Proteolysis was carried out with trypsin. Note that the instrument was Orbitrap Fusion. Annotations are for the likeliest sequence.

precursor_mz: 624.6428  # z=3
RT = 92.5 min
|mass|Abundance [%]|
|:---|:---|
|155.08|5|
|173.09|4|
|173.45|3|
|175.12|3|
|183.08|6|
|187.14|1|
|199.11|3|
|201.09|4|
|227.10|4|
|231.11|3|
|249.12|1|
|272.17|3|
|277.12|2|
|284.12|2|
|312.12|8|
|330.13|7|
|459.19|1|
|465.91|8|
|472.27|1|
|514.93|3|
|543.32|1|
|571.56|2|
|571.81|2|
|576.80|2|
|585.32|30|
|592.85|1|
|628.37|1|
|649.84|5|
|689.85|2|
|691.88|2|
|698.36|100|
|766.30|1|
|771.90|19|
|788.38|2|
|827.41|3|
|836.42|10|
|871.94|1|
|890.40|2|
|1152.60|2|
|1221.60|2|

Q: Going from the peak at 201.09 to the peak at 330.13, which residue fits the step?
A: The gap amounts to 129.04; the matching residue is glutamate (E) at residue mass 129.04.

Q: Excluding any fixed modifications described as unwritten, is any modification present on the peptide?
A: No reportable modification.

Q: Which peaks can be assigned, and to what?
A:
175.12	y1 +R
472.27	y7(2+)
585.32	y9(2+) +PE
649.84	y10(2+) +E
698.36	y11(2+) +P
771.90	y12(2+) +F
514.93	y12(3+)
836.42	y13(2+) +E
871.94	y14(2+) +A
201.09	b2 +EA
330.13	b3 +E
1152.60	y9-NH3
576.80	y9-NH3(2+)
689.85	y11-NH3(2+)
827.41	y13-H2O(2+)
183.08	b2-H2O
312.12	b3-H2O
459.19	b4-H2O
173.09	a2
199.11	int. PE-CO
227.10	int. PE
249.12	int. EF-CO
277.12	int. EF

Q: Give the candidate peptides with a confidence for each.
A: EAEFPEPEQIREIER
Confidence in the match: high